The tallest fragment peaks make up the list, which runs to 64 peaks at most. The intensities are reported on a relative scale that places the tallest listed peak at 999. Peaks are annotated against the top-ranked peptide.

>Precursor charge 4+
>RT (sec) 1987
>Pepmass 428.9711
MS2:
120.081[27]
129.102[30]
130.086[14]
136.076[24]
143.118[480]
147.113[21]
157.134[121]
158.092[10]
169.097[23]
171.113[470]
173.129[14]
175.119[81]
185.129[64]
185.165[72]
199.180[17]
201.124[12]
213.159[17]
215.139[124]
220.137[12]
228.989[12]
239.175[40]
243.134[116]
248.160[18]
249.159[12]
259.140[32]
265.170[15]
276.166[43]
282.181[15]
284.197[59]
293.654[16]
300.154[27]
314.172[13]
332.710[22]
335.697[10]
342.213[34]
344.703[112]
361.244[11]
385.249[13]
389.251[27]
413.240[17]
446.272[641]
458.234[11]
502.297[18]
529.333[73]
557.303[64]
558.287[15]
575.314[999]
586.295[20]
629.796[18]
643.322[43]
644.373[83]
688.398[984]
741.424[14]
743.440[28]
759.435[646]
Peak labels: 158.092 -> y1-NH3, 175.119 -> y1, 185.165 -> a2, 213.159 -> b2, 629.796 -> y11^2+
Plausible peptides:
1. VLLESLDEHEMGGKR	60%
Measured neutral mass: 1711.855 Da

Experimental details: Sample details: organism: Metallosphaera javensis and Candidatus Micrarchaeota ARM-1; material: whole cells; treatment: co-culture with symbiont ARM-1. Digestion enzyme: trypsin. Spectra were recorded on Orbitrap Exploris 480 using HCD fragmentation.